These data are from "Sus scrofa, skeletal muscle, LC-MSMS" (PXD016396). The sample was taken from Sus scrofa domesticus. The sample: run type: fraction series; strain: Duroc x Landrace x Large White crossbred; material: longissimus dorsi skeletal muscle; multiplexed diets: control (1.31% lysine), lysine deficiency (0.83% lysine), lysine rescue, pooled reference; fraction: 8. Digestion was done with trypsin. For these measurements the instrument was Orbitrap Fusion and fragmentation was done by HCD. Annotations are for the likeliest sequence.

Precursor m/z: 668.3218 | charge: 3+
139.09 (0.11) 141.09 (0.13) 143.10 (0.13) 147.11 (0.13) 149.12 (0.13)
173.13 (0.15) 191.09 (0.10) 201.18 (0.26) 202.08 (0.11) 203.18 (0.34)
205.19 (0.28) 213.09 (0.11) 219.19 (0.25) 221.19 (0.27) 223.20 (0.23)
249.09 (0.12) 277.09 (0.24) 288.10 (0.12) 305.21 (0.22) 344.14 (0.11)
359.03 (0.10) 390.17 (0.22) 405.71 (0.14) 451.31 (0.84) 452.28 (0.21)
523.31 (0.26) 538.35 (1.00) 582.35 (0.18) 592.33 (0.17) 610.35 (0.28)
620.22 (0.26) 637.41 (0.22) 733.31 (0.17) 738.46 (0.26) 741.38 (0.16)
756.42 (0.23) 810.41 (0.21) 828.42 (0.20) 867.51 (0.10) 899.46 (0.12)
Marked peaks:
202.08  internal SN
213.09  b2-CH4SO
249.09  a2
277.09  b2
344.14  internal IDD
390.17  b3
451.31  y1
538.35  y2
620.22  b5
637.41  y3
733.31  b6
738.46  y4
741.38  y11-NH3++
867.51  y5
ID: M(+15.99)EIDDLASNMETVSK(+304.21) [99%]
Chemical formula: C75[13C]7H139N20[15N]O32S2 | Precursor mass error: -5.3 ppm | Intensity explained: 44% | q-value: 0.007 | Neutral mass: 2001.944 Da | Residues whose order the peaks leave open: M1-E2, A7-M10